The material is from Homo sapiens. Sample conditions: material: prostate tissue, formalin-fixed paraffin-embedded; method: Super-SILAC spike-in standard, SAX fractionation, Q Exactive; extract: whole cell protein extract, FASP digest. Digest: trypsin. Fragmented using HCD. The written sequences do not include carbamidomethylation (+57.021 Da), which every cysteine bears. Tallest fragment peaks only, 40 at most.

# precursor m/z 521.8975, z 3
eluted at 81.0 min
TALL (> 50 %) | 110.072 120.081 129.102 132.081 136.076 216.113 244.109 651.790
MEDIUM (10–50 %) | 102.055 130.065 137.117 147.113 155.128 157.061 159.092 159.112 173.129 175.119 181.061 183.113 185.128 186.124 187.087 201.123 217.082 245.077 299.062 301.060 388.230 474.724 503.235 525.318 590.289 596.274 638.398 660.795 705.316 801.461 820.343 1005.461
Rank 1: GWEWGKDDSDNVR - secure
Mods: none
Mass error: -2.8 ppm
Share of listed intensity explained: 43%
Protein match: OTU domain-containing protein 7B (OTUD7B, Q6GQQ9)
Protein positions: 398-410
Measured neutral mass: 1562.671 Da
Labelled peaks: 175.119 (y1), 388.230 (y3), 590.289 (y5), 705.316 (y6), 820.343 (y7), 474.724 (y8(2+)), 1005.461 (y9), 503.235 (y9(2+)), 596.274 (y10(2+)), 660.795 (y11(2+)), 244.109 (b2), 651.790 (y11-H2O(2+)), 216.113 (a2), 102.055 (Imm-E), 159.092 (Imm-W)